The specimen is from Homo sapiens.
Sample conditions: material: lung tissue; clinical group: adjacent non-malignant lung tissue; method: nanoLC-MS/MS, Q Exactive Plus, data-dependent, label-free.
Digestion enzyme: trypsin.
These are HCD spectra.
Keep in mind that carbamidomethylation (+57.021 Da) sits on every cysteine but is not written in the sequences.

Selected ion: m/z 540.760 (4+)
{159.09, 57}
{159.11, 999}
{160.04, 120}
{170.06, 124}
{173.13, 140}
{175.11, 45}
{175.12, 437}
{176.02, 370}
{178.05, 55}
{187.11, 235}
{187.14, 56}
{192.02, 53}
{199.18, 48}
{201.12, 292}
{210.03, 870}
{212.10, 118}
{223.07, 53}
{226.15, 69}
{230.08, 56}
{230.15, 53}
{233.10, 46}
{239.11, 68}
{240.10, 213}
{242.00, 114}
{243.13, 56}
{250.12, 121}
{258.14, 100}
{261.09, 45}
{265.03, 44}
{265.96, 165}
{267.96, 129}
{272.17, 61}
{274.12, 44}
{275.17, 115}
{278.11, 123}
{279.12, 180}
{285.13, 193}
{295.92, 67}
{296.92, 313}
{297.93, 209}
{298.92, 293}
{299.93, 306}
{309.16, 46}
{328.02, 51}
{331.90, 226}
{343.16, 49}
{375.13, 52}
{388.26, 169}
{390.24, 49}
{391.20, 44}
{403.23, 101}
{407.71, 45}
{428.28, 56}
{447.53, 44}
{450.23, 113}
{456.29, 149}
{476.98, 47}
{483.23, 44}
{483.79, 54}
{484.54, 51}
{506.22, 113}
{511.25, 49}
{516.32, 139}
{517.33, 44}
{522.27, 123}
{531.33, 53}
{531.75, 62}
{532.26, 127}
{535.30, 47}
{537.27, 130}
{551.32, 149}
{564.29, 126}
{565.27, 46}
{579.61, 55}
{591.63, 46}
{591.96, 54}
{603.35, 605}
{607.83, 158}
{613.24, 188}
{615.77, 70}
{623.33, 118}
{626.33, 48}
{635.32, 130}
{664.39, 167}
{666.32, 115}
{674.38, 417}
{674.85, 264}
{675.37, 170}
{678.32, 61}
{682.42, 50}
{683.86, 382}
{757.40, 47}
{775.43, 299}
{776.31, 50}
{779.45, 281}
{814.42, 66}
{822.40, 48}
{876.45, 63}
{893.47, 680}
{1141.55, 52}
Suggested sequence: QQMENYPKN(deam)NHTASILDR (prob. 55%); or QQMENYPKNN(deam)HTASILDR (prob. 45%)
Neutral mass: 2159.011 Da
Fragment ions (best match): {"175.12": "y1", "239.11": "b2-H2O", "240.10": "b2-NH3", "375.13": "MEN internal", "403.23": "y3", "516.32": "y4", "591.63": "y15(3+)", "591.96": "y15(3+)+i", "603.35": "y5", "613.24": "b5-H2O", "615.77": "b10-H2O(2+)", "626.33": "y11-H2O(2+)", "635.32": "y11(2+)", "674.38": "y6", "674.85": "y12-H2O(2+)", "683.86": "y12(2+)", "775.43": "y7", "776.31": "b6-H2O", "822.40": "y14(2+)", "1141.55": "y10"}